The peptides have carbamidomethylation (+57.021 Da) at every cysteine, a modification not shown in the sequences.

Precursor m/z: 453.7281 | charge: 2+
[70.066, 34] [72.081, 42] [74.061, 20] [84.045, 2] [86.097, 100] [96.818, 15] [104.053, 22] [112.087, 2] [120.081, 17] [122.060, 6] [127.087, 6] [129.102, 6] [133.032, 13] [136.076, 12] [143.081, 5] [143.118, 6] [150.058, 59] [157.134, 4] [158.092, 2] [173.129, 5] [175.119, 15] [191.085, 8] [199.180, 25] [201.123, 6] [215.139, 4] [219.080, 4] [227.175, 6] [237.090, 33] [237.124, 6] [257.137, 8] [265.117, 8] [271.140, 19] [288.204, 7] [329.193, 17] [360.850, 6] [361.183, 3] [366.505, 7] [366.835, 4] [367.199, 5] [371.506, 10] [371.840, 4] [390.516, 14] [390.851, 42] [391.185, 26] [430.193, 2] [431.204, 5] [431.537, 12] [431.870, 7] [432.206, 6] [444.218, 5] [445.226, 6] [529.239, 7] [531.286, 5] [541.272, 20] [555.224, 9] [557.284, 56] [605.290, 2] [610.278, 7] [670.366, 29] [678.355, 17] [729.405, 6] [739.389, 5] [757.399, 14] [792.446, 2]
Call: RVWDLSM
Chance of being right: 0.80
Assigned peaks: imm(V) = 72.081 | imm(L/I) = 86.097 | imm(M) = 104.053 | imm(R-NH3) = 112.087 | y_1 = 150.058 | int. LS-CO = 173.129 | int. LS = 201.123 | y_2-H2O = 219.080 | y_2 = 237.090 | b_4 = 557.284 | b_5 = 670.366 | a_6 = 729.405 | b_6-H2O = 739.389 | b_6 = 757.399

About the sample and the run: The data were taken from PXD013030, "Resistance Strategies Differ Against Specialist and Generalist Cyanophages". The sample: organism: Synechococcus; treatment: uninfected. Proteins were proteolysed with trypsin. Peptides were fragmented with HCD and the spectra were recorded on Q Exactive.